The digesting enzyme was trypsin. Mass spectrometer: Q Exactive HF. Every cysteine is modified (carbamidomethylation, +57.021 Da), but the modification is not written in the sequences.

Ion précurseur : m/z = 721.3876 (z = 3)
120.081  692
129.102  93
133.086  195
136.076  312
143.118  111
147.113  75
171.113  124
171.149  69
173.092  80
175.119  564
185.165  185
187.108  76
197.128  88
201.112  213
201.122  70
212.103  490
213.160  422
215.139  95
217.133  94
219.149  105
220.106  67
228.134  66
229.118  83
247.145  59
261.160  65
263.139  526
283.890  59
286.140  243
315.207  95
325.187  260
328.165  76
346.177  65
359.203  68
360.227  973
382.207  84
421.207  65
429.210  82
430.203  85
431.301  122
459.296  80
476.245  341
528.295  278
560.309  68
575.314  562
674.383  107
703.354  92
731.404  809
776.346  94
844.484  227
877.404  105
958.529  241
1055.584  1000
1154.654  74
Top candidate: VADYPFTTLVPNLGVVSVDR, 99%
Modifications: none
Calculated mass: 2161.1419 Da
Intensity explained: 68%
Bonds covered: 11 of 19
Ions assigned:
1055.58 y10
731.40 y7
120.08 imm. F
175.12 y1
575.31 y5
212.10 int(PN)
213.16 int(LV)
476.25 y4
136.08 imm. Y
528.30 y10++
325.19 int(PNL)
286.14 b3
958.53 y9
844.48 y8
185.17 int(LV-CO)
171.11 b2
143.12 a2
674.38 y6
877.40 b8-H2O
215.14 int(TL)
197.13 int(VP)
382.21 int(PNLG)
328.17 int(PFT-H2O)
187.11 int(VS)
1154.65 y11
560.31 int(PFTTL)
228.13 int(NL)
346.18 int(PFT)